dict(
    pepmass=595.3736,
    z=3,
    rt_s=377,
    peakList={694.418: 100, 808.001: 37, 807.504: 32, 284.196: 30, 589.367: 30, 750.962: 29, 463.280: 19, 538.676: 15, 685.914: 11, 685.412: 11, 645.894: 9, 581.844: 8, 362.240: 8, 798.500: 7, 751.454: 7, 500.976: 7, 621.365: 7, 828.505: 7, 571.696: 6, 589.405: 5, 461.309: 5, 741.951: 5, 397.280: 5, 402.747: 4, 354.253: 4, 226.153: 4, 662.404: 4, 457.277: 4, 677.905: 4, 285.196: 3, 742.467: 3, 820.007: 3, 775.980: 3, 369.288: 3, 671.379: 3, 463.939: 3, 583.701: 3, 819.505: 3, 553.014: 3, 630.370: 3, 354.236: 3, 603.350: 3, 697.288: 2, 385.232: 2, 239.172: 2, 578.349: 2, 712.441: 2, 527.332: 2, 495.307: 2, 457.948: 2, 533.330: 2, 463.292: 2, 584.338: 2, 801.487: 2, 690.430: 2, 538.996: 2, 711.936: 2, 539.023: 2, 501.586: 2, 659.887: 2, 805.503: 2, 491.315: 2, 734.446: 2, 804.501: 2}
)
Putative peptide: AVLLPKKTESQKVKSK (99%)
Elemental formula: C80H146N22O23 | Theoretical neutral mass: 1783.0931 Da | Mass error: +3.3 ppm | Intensity explained: 75% | Backbone bonds with an ion: 12 of 15 | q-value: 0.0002 | Source protein: Histone H2A.J (H2aj, Q8R1M2) | Protein's organism: Mus musculus
Peak identities:
- 226.153: internal PK
- 284.196: b3
- 354.253: internal PKK
- 362.240: y3
- 369.288: a4
- 397.280: b4
- 402.747: y7²⁺
- 461.309: y4
- 500.976: y13³⁺
- 571.696: y15³⁺
- 581.844: y10²⁺
- 584.338: internal PKKTE
- 589.367: p-H2O³⁺
- 589.405: y5
- 645.894: y11²⁺
- 662.404: b12²⁺
- 685.412: y12-H2O²⁺
- 685.914: y12-NH3²⁺
- 694.418: y12²⁺
- 711.936: b13²⁺
- 712.441: b13²⁺ M+1
- 741.951: y13-H2O²⁺
- 750.962: y13²⁺
- 775.980: b14²⁺
- 798.500: y14-H2O²⁺
- 804.501: y7
- 805.503: y7 M+1
- 807.504: y14²⁺
- 808.001: y14²⁺ M+1
- 819.505: b15²⁺
- 820.007: b15²⁺ M+1

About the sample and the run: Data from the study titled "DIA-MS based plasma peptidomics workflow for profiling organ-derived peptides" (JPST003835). The sample was taken from Mus musculus. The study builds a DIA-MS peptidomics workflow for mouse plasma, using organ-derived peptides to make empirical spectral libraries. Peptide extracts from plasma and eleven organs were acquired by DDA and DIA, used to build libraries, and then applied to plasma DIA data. Conditions of this sample: material: cerebellum; extract: endogenous peptide extract. A protease was not used on the sample before the peptides were measured. MS used: timsTOF HT.